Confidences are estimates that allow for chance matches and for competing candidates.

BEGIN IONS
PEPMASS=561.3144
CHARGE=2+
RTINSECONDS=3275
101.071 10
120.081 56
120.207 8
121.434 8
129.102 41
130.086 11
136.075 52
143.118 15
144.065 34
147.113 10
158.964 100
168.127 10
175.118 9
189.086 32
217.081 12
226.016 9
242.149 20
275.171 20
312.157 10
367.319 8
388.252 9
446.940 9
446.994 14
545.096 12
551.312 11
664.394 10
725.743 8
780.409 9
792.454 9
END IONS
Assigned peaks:
y1 +K: 147.113
y3 +GA: 275.171
y4 +L: 388.252
y5 +Y: 551.312
y6 +L: 664.394
y7 +Q: 792.454
b2 +DT: 217.081
y1-H2O: 129.102
y1-NH3: 130.086
b3-H2O: 312.157
a2: 189.086
internal LGA: 242.149
immonium Q: 101.071
immonium Y: 136.075
Call: DTIQLYLGAK
Confidence: 99%
Modifications: none
Monoisotopic mass: 1120.6128 Da
Intensity explained: 45%
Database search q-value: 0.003
Taxon: Homo sapiens
Precursor neutral mass: 1120.614 Da
Order taken from the database: D1-T2, G8-A9

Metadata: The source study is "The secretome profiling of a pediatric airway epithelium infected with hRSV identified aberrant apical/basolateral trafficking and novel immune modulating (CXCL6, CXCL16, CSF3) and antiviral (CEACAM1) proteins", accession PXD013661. Taxonomy: Homo sapiens. Sample conditions: material: well-differentiated pediatric bronchial epithelial cell culture secretome; time: 96 hours post-infection. Enzyme used for proteolysis: trypsin. Spectra were recorded on Q Exactive using HCD fragmentation.